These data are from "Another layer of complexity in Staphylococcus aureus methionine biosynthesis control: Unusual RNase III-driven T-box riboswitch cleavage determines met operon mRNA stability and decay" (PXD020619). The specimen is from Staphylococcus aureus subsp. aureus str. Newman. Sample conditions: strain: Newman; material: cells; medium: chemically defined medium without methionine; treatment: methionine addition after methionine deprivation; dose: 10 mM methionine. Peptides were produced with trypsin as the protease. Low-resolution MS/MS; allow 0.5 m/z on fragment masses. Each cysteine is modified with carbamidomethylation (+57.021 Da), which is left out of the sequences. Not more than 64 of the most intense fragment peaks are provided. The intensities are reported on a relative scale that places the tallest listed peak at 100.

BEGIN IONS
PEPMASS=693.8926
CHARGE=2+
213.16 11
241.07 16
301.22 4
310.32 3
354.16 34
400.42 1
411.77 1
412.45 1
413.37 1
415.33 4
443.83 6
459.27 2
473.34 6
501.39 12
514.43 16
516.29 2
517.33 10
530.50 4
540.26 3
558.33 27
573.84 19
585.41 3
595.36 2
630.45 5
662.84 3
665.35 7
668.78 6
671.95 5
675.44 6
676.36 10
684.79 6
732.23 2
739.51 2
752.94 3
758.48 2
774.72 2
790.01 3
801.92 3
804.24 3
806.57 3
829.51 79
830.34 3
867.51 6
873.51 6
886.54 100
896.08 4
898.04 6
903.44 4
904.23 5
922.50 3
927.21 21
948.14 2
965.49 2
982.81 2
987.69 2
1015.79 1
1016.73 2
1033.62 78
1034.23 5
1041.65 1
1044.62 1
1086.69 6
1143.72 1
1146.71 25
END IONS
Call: (+26)-TLLFGPFANVGPK
Reliability: 80%
Annotated peaks:
213.16: a2
241.07: b2
301.22: y3
354.16: b3
415.33: y8++
443.83: y9++
473.34: a4
501.39: b4
514.43: y5
517.33: y10++
530.50: a5
558.33: b5
573.84: y11++
585.41: y6
630.45: y12++
829.51: y8
830.34: y8 iso1
873.51: b8
886.54: y9
987.69: b9
1033.62: y10
1086.69: b10
1143.72: b11
1146.71: y11